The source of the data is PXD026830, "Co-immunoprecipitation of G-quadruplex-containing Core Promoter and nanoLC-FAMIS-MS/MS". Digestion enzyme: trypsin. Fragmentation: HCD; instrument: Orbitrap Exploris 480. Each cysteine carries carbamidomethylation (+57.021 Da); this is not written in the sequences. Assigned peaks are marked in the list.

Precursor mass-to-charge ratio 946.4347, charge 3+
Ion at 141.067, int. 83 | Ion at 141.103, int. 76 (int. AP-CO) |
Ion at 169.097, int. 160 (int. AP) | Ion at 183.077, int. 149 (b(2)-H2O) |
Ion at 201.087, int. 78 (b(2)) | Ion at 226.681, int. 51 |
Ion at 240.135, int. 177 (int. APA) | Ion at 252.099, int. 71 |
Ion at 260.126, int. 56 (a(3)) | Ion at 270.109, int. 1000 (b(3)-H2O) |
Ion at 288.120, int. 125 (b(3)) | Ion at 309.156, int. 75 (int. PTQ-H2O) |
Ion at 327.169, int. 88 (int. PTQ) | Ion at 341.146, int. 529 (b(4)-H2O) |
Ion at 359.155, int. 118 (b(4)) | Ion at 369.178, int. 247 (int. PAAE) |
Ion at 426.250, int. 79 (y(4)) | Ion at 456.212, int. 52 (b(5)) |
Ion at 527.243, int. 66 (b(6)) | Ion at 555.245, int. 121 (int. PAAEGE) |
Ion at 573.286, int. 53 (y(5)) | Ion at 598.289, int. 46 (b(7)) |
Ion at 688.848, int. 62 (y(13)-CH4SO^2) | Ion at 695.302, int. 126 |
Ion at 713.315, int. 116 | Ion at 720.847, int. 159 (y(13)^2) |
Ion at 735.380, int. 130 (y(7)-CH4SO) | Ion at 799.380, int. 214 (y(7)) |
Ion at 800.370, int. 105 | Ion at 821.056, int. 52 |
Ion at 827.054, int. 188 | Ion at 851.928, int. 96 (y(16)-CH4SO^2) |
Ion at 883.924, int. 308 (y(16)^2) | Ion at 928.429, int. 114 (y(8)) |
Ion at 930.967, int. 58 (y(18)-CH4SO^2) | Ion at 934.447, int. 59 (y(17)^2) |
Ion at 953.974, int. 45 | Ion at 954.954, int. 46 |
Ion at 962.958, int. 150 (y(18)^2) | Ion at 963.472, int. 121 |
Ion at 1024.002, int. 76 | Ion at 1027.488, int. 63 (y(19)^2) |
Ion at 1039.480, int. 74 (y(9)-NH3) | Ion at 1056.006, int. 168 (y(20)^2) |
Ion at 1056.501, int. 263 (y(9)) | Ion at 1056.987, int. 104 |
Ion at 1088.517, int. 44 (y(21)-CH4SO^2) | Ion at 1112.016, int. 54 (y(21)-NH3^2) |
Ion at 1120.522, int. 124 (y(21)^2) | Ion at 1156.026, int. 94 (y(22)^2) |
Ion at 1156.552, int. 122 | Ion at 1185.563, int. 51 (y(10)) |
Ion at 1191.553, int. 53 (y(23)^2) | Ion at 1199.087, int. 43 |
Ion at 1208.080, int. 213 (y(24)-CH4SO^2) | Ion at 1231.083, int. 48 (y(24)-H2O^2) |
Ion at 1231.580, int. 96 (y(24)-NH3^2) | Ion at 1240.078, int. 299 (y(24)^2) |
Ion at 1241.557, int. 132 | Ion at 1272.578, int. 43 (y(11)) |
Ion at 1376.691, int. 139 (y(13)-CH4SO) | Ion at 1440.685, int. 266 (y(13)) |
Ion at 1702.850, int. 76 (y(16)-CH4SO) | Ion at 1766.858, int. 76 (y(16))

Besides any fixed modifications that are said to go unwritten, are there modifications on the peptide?
Yes, as follows: acetylation on the N-terminus and oxidation on M24.

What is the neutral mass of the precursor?
Applying (m/z − 1.00728) × 3 yields 2836.282 Da.

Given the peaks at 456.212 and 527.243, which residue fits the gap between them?
Gap 71.031: alanine (A), residue mass 71.037.

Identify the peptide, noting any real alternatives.
(+42.01)-SASAPAAEGEGTPTQPASEKEPEM(+15.99)PGPR
Est. probability: 99%

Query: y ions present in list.
y4, y5, y7, y8, y9, y10, y11, y13, y16, y17, y18, y19, y20, y21, y22, y23 and y24.

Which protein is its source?
Protein DEK (DEK, P35659), residues 2 to 29.

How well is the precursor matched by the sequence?
From the calculated m/z, 946.4347, an error of 0.0 ppm follows.